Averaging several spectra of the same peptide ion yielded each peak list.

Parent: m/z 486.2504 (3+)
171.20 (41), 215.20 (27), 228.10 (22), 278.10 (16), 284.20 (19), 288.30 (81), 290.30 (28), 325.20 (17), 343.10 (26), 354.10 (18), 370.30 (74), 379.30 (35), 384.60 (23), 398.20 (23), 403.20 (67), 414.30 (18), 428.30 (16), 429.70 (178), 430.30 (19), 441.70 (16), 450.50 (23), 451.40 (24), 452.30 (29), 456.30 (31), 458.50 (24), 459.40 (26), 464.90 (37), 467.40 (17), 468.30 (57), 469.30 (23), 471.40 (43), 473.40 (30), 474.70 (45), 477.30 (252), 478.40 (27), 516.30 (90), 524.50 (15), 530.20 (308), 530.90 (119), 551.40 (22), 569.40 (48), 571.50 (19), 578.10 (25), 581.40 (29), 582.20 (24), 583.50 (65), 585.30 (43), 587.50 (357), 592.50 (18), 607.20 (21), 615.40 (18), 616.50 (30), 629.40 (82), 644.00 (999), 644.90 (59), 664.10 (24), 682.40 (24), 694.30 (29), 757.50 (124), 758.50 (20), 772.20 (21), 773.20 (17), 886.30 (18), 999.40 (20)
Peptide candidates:
* AVLNPYC(+57.02)HVDLR, probability 99%
Molecular formula: C64H101N19O18S
Intensity explained: 57%
Protein match: Protein transport protein sec23-2 (sec232, O94672)
Identified fragments:
- 171.20: b2
- 288.30: y2
- 398.20: b4
- 403.20: y3
- 429.70: y10(3+)
- 477.30: b5-18
- 530.20: y8(2+)
- 585.30: b10(2+)
- 587.50: y9(2+)
- 644.00: y10(2+)

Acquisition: Material from Schizosaccharomyces pombe was analysed. Fragmentation method: CID. Fragment m/z values are accurate only to about 0.5.